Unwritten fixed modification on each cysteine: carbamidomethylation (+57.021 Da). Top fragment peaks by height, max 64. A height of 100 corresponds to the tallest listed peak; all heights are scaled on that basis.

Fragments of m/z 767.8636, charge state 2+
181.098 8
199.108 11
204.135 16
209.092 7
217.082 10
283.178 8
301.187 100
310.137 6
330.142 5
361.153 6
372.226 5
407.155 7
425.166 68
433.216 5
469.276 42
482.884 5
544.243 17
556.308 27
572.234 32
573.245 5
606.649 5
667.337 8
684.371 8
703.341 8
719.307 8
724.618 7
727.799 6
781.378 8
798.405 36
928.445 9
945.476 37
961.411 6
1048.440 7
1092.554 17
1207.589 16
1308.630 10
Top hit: EPTDFFNQSPAPGK
Reliability: confident, 99%
Mods: none; Cleavages seen: 12 of 13; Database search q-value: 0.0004; Taxon: Hypsibius exemplaris
Peak annotations:
181.098 8 none
199.108 11 a2
204.135 16 y2
209.092 7 b2-H2O
217.082 10 internal TD
283.178 8 y3-H2O
301.187 100 y3
310.137 6 b3-H2O
330.142 5 internal NQS
361.153 6 none
372.226 5 y4
407.155 7 none
425.166 68 b4-H2O
433.216 5 none
469.276 42 y5
482.884 5 none
544.243 17 none
556.308 27 y6
572.234 32 b5-H2O
573.245 5 none
606.649 5 none
667.337 8 y7-NH3
684.371 8 y7
703.341 8 y13(2+)
719.307 8 b6-H2O
724.618 7 none
727.799 6 none
781.378 8 y8-NH3
798.405 36 y8
928.445 9 y9-NH3
945.476 37 y9
961.411 6 b8-H2O
1048.440 7 b9-H2O
1092.554 17 y10
1207.589 16 y11
1308.630 10 y12

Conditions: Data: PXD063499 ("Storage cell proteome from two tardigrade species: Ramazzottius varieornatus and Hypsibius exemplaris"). Species listed for the study: Ramazzottius varieornatus and Hypsibius exemplaris. The sample: material: storage cells; treatment: starved 48 h. The enzyme used for digestion was trypsin. MS/MS on Orbitrap Exploris 480, fragmentation by HCD.